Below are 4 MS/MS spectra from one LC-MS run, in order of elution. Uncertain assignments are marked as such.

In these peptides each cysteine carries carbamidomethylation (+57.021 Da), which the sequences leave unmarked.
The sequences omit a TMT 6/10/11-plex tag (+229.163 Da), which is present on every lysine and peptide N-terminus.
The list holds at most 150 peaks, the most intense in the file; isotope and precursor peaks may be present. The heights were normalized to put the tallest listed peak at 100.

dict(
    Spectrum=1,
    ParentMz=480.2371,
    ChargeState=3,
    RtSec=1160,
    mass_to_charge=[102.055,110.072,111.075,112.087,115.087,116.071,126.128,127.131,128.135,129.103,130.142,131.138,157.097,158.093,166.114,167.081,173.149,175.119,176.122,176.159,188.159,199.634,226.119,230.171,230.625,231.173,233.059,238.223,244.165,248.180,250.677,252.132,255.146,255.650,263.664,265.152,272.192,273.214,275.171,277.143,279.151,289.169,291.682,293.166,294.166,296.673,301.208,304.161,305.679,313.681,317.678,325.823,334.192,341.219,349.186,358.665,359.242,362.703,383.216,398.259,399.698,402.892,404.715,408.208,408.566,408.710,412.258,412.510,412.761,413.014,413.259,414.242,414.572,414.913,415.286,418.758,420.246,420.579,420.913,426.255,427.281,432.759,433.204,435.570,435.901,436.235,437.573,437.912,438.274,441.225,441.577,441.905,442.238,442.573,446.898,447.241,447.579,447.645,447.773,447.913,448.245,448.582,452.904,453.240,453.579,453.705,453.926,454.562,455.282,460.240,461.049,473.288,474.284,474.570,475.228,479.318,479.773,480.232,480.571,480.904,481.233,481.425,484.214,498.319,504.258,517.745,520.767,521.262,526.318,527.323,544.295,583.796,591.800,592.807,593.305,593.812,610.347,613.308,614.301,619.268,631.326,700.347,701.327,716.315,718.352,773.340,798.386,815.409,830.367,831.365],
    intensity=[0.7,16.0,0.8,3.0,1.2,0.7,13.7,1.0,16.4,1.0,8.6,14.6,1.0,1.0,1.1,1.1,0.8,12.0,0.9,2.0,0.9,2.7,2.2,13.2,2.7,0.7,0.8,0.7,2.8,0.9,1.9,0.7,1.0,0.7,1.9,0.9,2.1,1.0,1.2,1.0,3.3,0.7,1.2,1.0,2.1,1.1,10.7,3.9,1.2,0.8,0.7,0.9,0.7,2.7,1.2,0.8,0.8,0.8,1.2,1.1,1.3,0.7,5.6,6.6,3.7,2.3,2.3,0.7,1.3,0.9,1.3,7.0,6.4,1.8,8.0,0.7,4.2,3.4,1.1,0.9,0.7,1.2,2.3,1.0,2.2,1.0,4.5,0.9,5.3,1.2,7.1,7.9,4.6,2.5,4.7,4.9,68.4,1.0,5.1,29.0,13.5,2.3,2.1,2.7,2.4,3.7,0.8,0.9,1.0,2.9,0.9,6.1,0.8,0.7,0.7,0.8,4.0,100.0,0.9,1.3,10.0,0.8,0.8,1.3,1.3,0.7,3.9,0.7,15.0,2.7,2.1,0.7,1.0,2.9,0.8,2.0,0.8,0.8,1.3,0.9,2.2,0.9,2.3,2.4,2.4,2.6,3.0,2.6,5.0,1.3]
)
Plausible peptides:
* APQPSSSGS(ph)RR | 0.50
* APQPSSS(ph)GSRR | 0.30
* APQPSS(ph)SGSRR | 0.10
The fragments leave the site open.
Organism: Mus musculus
Fragment matches for the first candidate: imm(R-NH3) (112.087); reporter (126.128); reporter (127.131); reporter (128.135); reporter (130.142); reporter (131.138); y1-NH3 (158.093); y2++ (166.114); y1 (175.119); y1 13C (176.122); whole tag (230.171); whole tag 13C (231.173); a1 (273.214); b1 (301.208); b2 (398.259); y8-H3PO4++ (408.208); y8-H3PO4++ 13C (408.710); precursor-H3PO4+++ (447.579); precursor-H3PO4+++ 13C (447.913); precursor-H3PO4+++ 13C2 (448.245); precursor-H3PO4+++ 13C3 (448.582); a3 (498.319); y10-H3PO4++ (520.767); b3 (526.318); b3 13C (527.323); y5-H3PO4 (544.295); y6-H3PO4 (631.326); y8-H3PO4 (815.409)

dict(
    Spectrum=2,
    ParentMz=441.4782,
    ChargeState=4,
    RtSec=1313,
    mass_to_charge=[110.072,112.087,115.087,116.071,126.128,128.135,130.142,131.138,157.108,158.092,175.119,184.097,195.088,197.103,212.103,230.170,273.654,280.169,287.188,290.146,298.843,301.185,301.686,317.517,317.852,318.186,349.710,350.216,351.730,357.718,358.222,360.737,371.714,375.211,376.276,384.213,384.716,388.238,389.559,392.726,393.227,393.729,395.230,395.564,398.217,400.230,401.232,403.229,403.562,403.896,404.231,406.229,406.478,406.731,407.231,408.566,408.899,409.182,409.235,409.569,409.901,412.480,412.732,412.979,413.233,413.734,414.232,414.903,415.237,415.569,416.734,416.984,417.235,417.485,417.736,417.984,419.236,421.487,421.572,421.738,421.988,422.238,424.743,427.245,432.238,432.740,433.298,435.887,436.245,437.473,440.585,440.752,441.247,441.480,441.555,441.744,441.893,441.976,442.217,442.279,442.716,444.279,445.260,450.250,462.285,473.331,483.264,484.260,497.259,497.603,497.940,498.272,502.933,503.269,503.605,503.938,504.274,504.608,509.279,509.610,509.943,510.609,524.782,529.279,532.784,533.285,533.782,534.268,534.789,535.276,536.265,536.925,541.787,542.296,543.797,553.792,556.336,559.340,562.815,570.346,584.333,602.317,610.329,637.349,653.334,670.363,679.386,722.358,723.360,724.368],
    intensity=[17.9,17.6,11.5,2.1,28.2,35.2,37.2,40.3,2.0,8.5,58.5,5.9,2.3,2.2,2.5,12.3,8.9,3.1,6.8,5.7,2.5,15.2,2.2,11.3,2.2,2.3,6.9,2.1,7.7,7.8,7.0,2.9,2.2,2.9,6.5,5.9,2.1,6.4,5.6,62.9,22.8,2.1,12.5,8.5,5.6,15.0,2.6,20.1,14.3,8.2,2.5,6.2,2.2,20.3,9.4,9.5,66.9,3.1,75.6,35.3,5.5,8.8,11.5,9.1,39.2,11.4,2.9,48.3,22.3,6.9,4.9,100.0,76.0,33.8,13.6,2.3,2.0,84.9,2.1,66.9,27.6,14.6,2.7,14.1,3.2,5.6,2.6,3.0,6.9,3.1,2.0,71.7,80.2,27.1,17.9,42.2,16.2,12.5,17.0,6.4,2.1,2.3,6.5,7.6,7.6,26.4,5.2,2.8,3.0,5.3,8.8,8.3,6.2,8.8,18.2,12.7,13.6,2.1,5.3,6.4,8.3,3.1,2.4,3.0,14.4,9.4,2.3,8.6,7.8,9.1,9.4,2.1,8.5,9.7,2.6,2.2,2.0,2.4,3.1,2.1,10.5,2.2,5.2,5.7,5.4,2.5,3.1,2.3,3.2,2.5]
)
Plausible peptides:
* GTGRPNS(ph)PQRLDR | 0.99
Modified residues: phosphorylation on S7 | Calculated mass: 1761.8838 Da | Precursor error: -0.1 ppm | Organism: Mus musculus
Fragment matches: imm(R-NH3) (112.087); reporter (126.128); reporter (128.135); reporter (130.142); reporter (131.138); y1-H2O (157.108); y1-NH3 (158.092); y1 (175.119); whole tag (230.170); y4++ (280.169); b1 (287.188); y2 (290.146); b4++ (301.185); b4++ 13C (301.686); b5++ (349.710); y6-NH3++ (384.213); y6-NH3++ 13C (384.716); b2 (388.238); y6++ (392.726); y6++ 13C (393.227); y6++ 13C2 (393.729); b6-NH3++ (398.217); y3 (403.229); y3 13C (404.231); b6++ (406.731); b6++ 13C (407.231); precursor-H3PO4++++ (416.984); precursor-H3PO4++++ 13C (417.235); precursor-H3PO4++++ 13C2 (417.485); precursor-H3PO4++++ 13C3 (417.736); b3-H2O (427.245); precursor++++ (441.480); b3 (445.260); y8-H3PO4++ (484.260); y9-H3PO4++ (532.784); y9-H3PO4++ 13C (533.285); y9-H3PO4++ 13C2 (533.782); b9-H3PO4++ (553.792); b4-NH3 (584.333); PQRLD internal (610.329); y5-NH3 (670.363)

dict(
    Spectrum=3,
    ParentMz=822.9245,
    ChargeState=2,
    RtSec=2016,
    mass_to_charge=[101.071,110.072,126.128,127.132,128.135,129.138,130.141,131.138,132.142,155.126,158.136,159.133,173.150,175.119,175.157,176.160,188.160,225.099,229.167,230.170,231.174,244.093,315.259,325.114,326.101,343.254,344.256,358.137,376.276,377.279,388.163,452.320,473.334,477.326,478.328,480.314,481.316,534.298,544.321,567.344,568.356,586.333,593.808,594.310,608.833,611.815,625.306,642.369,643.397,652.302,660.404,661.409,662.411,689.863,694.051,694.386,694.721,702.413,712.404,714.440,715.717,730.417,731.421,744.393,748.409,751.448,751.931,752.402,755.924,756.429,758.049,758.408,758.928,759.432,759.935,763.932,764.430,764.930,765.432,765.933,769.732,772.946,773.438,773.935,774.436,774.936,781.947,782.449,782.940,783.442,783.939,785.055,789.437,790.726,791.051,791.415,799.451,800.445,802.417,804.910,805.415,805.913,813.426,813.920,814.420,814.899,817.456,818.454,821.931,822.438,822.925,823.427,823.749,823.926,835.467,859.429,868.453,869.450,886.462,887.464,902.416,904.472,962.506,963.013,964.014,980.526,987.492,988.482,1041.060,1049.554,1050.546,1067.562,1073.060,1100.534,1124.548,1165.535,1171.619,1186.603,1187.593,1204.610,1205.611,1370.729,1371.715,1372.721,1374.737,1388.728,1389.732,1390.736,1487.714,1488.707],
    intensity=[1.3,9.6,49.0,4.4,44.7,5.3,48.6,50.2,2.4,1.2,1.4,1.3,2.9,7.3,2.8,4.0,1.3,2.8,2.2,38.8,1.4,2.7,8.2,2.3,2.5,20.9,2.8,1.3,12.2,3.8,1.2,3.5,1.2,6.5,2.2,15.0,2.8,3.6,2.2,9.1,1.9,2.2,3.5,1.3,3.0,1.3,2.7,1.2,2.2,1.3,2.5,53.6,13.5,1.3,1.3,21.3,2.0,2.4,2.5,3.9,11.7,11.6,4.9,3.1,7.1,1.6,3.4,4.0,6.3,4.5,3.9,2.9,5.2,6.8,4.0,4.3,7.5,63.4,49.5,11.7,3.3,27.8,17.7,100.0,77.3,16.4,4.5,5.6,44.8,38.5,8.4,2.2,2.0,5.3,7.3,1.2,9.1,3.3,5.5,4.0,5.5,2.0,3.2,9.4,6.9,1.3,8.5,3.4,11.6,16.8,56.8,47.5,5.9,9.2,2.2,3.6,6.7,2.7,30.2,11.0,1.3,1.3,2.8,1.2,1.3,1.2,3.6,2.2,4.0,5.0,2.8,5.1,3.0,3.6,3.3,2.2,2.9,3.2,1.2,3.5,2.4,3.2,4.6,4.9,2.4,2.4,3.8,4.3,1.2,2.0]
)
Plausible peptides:
* LHSYSS(ph)PSTK | 0.75
* LHSYS(ph)SPSTK | 0.25
The fragments leave the site open.
Organism: Mus musculus
Fragment matches for the first candidate: imm(H) (110.072); reporter (126.128); reporter (127.132); reporter (128.135); reporter (129.138); reporter (130.141); reporter (131.138); reporter 13C (132.142); whole tag (230.170); whole tag 13C (231.174); a1 (315.259); b1 (343.254); b1 13C (344.256); y1 (376.276); y1 13C (377.279); HSY internal (388.163); a2 (452.320); y2 (477.326); y2 13C (478.328); b2 (480.314); b2 13C (481.316); b3 (567.344); y4-H2O (643.397); y4 (661.409); y4 13C (662.411); a4 (702.413); b4-H2O (712.404); b4 (730.417); b4 13C (731.421); precursor-H3PO4++ (773.935); precursor-H3PO4++ 13C (774.436); precursor-H3PO4++ 13C2 (774.936); precursor-H2O++ (813.920); precursor-H2O++ 13C (814.420); precursor++ (822.925); precursor++ 13C (823.427); precursor++ 13C2 (823.926); b6-H3PO4 (886.462); b6-H3PO4 13C (887.464); y7-H3PO4 (980.526); y8-H3PO4 (1067.562); y8 (1165.535); y9-H3PO4 (1204.610); y9-H3PO4 13C (1205.611)

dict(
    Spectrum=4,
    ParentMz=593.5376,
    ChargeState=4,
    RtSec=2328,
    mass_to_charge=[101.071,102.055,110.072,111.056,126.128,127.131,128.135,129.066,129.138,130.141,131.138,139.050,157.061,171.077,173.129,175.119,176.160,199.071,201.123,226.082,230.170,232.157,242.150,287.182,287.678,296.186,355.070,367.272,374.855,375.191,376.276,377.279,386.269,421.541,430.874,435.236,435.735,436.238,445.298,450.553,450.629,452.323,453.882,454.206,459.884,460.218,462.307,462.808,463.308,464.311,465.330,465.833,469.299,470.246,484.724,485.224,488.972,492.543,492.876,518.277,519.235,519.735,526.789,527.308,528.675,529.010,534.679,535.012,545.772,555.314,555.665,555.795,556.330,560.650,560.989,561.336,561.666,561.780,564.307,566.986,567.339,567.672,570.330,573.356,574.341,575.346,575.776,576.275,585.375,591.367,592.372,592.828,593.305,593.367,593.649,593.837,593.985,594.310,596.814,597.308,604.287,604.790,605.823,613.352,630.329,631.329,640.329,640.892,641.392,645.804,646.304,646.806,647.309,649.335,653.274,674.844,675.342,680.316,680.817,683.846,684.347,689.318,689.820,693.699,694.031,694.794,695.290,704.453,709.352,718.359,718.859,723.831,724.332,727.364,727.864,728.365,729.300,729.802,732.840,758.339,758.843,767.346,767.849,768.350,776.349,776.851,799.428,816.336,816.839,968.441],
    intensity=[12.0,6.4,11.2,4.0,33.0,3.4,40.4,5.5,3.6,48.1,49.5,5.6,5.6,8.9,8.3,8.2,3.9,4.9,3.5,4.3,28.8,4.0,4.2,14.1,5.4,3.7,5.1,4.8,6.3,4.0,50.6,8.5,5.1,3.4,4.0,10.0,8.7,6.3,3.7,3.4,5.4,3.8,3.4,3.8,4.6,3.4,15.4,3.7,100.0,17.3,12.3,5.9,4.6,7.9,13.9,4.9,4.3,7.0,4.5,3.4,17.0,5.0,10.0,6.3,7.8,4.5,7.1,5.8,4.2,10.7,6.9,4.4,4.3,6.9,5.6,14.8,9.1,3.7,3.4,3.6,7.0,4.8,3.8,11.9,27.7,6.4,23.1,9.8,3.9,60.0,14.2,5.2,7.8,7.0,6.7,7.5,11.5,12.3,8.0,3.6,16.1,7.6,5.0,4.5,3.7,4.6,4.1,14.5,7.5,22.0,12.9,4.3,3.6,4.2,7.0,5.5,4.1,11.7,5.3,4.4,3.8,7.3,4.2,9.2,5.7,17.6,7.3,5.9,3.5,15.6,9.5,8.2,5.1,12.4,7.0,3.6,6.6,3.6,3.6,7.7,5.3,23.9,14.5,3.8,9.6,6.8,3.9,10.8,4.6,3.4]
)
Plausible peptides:
* RAQS(ph)TDS(ph)LGTSSSLQSK | 0.70
* RAQST(ph)DS(ph)LGTSSSLQSK | 0.25
The fragments leave the site open.
Organism: Mus musculus
Fragment matches for the first candidate: imm(Q) (101.071); reporter (126.128); reporter (127.131); reporter (128.135); reporter (129.138); reporter (130.141); reporter (131.138); SL-CO internal (173.129); SL internal (201.123); whole tag (230.170); y2++ (232.157); LQ internal (242.150); y3-H2O++ (287.182); y3++ (296.186); y1 (376.276); y1 13C (377.279); b1 (386.269); y2-H2O (445.298); y2 (463.308); y2 13C (464.311); b6++ (484.724); b6++ 13C (485.224); b7-H3PO4++ (519.235); b7-H3PO4++ 13C (519.735); y3-H2O (573.356); y3-NH3 (574.341); y3-NH3 13C (575.346); b8-H3PO4++ (575.776); b8-H3PO4++ 13C (576.275); y3 (591.367); y3 13C (592.372); b9-H3PO4++ (604.287); b9-H3PO4++ 13C (604.790); b9++ (653.274); b10-H2O++ (694.794); b10-H2O++ 13C (695.290); y4 (704.453); b6 (968.441)

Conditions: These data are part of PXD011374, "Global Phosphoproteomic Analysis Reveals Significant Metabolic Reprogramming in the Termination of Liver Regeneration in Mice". The origin of the sample is Mus musculus. For digestion, trypsin was used. Spectra from Q Exactive Plus, fragmentation method HCD.